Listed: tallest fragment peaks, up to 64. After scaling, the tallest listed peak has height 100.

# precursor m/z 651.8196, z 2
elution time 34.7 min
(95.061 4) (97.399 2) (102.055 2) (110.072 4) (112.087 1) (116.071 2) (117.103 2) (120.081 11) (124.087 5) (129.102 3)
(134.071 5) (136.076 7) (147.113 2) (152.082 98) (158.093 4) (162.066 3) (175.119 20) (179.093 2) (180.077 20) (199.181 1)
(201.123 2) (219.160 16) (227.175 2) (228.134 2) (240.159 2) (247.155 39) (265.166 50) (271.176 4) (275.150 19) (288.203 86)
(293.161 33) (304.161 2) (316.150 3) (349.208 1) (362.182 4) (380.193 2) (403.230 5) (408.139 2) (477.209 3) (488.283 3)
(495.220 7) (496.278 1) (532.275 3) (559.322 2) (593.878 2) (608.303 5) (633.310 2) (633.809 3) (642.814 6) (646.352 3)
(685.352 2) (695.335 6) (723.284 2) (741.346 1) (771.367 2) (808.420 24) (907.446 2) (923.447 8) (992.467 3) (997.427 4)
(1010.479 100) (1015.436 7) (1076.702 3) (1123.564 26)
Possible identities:
  [Acetyl]-HISDLYEDLR (0.99)
Modified residues: acetylation on the N-terminus; Molecular formula: C57H87N15O20; Error: -0.4 ppm; Intensity explained: 81%; Protein: Plectin (PLEC, Q15149); Organism: Homo sapiens; Neutral mass: 1301.625 Da; Residues whose order the peaks leave open: none
Matched peaks:
ion	m/z
Imm-E	102.055
Imm-H	110.072
Imm-R-NH3	112.087
Imm-Y	136.076
a1	152.082
y1-NH3	158.093
y1	175.119
b1	180.077
int IS	201.123
a2	265.166
y2-NH3	271.176
b2-H2O	275.150
y2	288.203
b2	293.161
int ISD	316.150
b3-H2O	362.182
b3	380.193
y3	403.230
int YED	408.139
b4-H2O	477.209
b4	495.220
y4	532.275
b5	608.303
precursor-H2O^2+	642.814
y5	695.335
b6	771.367
y6	808.420
y7	923.447
y8-H2O	992.467
b8-H2O	997.427
y8	1010.479
b8	1015.436
y9	1123.564

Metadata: The sample originates from Homo sapiens. Peptides were generated by digestion with trypsin. The technique used to fragment the peptides was HCD.